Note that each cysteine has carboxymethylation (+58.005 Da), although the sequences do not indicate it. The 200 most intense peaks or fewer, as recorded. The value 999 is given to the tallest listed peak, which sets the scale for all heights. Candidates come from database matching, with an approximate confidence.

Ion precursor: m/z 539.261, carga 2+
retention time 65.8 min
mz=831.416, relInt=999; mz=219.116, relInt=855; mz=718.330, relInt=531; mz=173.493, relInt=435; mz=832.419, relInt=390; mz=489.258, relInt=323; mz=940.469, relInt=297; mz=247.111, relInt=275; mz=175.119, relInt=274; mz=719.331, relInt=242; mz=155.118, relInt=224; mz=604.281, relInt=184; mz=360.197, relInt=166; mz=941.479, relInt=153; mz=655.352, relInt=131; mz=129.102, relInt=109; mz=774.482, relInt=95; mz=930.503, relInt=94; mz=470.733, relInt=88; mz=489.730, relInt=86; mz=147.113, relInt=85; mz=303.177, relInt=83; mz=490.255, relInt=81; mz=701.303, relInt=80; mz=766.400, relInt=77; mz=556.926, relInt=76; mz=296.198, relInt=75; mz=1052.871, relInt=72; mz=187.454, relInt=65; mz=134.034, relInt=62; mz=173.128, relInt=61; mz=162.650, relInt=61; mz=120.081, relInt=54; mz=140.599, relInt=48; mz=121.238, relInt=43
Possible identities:
1. M[+15.9949]VLNDWQR 0.99
Matched intensity: 64%; Bond coverage: 6 of 7; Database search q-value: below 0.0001; Source protein: Nucleolar GTP-binding protein 2 (GNL2, Q13823); Protein positions: 446-453; Precursor neutral mass: 1076.507 Da; Order not shown by the fragments: M1-V2
Fragment assignments:
| m/z | ion |
|---|---|
| 831.42 | y6 |
| 219.12 | a2 |
| 718.33 | y5 |
| 832.42 | y6 13C |
| 489.26 | y3 |
| 247.11 | b2 |
| 175.12 | y1 |
| 719.33 | y5 13C |
| 604.28 | y4 |
| 360.20 | b3 |
| 303.18 | y2 |
| 701.30 | y5-NH3 |
| 296.20 | b3-CH4SO |

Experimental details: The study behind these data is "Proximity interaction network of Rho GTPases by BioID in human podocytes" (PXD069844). The sample was sourced from Homo sapiens. Sample details: material: immortalized podocytes, streptavidin pulldown. The proteins were cleaved with trypsin. Spectrometer: Orbitrap Fusion.